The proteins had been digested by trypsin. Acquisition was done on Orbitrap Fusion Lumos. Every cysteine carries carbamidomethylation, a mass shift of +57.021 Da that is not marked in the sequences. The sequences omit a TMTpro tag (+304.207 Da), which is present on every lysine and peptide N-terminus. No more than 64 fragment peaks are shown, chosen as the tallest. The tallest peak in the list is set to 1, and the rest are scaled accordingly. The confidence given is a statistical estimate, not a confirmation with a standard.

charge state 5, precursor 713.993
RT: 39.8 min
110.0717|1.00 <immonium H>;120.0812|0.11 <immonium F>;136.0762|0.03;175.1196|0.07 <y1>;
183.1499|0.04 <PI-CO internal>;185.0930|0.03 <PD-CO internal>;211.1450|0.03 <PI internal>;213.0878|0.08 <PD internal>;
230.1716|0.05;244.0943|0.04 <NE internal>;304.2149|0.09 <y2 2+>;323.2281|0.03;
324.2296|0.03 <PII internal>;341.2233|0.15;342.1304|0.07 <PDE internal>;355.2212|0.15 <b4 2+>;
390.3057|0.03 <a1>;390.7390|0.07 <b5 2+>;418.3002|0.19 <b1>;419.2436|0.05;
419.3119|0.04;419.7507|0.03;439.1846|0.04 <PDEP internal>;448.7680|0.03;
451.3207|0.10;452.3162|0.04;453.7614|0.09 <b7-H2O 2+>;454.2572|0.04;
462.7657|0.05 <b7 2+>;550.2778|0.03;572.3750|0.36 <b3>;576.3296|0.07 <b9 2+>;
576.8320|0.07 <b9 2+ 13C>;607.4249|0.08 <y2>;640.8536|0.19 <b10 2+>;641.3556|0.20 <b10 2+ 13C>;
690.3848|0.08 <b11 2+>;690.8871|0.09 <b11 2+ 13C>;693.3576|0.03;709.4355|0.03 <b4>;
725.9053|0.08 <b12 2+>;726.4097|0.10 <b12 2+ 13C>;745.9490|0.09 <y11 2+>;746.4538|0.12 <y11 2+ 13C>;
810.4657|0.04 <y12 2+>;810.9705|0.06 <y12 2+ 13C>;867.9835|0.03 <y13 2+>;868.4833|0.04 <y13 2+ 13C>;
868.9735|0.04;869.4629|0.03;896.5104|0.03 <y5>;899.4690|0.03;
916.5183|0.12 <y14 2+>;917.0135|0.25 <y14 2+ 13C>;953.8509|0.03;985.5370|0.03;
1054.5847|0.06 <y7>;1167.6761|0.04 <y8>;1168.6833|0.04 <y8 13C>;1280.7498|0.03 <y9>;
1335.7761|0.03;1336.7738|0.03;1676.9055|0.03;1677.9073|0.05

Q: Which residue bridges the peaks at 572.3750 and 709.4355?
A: Observed 137.0605, residue mass 137.0589, matched to histidine (H).

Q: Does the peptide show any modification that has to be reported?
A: No.

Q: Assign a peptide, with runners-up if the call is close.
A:
1. LPGHAGSINEVAFHPDEPIILSASSDKR [confident]

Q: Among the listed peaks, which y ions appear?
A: y1, y2, y5, y7, y8, y9, y11, y12, y13 and y14.

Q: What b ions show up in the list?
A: b1, b3, b4, b5, b7, b9, b10, b11 and b12.